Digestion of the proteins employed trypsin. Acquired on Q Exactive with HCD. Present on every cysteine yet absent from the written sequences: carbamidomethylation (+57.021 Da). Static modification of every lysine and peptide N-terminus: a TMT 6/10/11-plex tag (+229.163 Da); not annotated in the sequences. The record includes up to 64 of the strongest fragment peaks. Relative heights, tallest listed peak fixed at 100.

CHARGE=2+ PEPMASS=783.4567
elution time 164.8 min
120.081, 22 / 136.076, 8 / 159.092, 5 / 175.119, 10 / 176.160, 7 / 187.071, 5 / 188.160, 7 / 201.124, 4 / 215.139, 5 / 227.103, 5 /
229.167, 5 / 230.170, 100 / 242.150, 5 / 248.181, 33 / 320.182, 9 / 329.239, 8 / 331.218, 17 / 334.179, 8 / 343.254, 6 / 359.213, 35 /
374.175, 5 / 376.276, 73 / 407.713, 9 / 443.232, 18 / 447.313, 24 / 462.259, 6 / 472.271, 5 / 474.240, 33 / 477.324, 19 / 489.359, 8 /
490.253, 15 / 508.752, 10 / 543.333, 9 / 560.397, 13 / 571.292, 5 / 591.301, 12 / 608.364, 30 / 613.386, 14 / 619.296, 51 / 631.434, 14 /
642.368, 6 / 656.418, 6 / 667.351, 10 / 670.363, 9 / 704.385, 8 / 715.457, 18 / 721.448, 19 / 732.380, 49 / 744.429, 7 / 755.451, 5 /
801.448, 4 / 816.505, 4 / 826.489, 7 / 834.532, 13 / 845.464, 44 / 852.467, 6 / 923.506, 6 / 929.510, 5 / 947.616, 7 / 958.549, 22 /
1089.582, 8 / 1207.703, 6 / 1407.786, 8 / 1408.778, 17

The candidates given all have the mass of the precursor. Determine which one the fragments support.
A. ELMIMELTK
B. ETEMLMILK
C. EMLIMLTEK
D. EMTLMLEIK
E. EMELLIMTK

Option E. Series b and y, matched ions: 5 for A, 4 for B, 4 for C, 7 for D and 14 for E.

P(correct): 0.99
Fragment annotation: 230.17: tag ion | 376.28: y1 | 619.30: b3 | 732.38: b4 | 845.46: b5 | 359.21: b1 | 608.36: y3 | 958.55: b6 | 721.45: y4 | 477.32: y2 | 331.22: a1 | 490.25: b2 | 834.53: y5 | 591.30: a3 | 704.39: a4 | 1089.58: b7 | 947.62: y6 | 1207.70: y8 | 462.26: a2 | 374.18: int(MEL)